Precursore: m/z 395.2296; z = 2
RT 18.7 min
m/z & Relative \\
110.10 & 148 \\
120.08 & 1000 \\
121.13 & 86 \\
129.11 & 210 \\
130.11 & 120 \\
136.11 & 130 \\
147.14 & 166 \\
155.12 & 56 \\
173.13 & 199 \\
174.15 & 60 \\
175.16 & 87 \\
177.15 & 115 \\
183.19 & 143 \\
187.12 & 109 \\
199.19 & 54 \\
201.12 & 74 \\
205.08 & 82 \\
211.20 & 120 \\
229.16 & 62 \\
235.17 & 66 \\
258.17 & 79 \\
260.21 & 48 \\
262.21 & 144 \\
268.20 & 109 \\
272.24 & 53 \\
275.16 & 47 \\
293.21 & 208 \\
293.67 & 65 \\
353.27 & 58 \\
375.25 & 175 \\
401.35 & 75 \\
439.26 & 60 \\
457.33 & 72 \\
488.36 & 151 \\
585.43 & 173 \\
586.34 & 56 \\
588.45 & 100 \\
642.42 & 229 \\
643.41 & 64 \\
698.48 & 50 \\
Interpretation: FGPLIDK
Assignment confidence: almost certain, 99%
Also possible: none found
Modifications: none | Elemental formula: C38H60N8O10 | Precursor error: +1.8 ppm | Share of listed intensity explained: 37% | Bond coverage: 6 of 6 | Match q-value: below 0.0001 | Source protein: type I site-specific deoxyribonuclease (Nmar_0608, A9A375) | Residues: 466-472 | Taxon: Nitrosopumilus maritimus | Measured neutral mass: 788.445 Da | Residues the ladder does not order: none
Fragment matches: 642.42 = y6 | 129.11 = y1-H2O | 293.21 = y5 2+ | 375.25 = y3 | 585.43 = y5 | 147.14 = y1 | 488.36 = y4 | 262.21 = y2 | 177.15 = a2 | 187.12 = b2-H2O | 205.08 = b2 | 643.41 = b6 | 586.34 = y5 13C

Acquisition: Source species: Nitrosopumilus maritimus SCM1. Experimental condition: strain: SCM1; material: whole cells; medium: trace metal clean medium with 1 mM ammonia. The sample was digested using trypsin. Analysis was carried out on Orbitrap Fusion. Fragments were measured at unit resolution, so match them within 0.5 m/z.